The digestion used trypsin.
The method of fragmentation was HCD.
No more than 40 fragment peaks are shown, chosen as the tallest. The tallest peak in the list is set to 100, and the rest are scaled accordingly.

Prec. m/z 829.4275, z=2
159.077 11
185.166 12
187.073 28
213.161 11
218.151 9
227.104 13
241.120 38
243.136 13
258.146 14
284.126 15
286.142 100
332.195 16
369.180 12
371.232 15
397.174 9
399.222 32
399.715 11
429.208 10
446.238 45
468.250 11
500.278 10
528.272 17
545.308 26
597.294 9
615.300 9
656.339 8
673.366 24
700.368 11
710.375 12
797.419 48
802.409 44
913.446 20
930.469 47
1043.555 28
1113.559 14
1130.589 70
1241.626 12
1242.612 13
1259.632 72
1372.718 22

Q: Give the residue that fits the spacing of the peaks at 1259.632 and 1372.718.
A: That is a gap of 113.086, so it matches leucine or isoleucine (L/I) (residue mass 113.084).

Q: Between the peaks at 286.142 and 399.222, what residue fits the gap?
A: For a gap of 113.080, the match is leucine or isoleucine (L/I), with residue mass 113.084.

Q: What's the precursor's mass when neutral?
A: 1656.840 Da, found by subtracting 1.00728 from the m/z and multiplying the difference by 2.

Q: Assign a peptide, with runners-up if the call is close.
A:
1. N(deam)AVIESLQEQVNNAK [99%]

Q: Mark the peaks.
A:
a2 159.077
internal VI-28 185.166
b2 187.073
internal VI 213.161
y2 218.151
internal IE 243.136
a3 258.146
b3 286.142
y3 332.195
a4 371.232
b4 399.222
y4-17 429.208
y4 446.238
a5 500.278
b5 528.272
y5 545.308
b6-18 597.294
b6 615.300
y6-17 656.339
y6 673.366
b7-18 710.375
y7 802.409
y8-17 913.446
y8 930.469
y9 1043.555
b10 1113.559
y10 1130.589
y11-18 1241.626
y11-17 1242.612
y11 1259.632
y12 1372.718

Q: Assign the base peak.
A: Peak m/z 286.142 -> b3: the first 3 residues (NAV), charge 1+.

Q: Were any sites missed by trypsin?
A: No.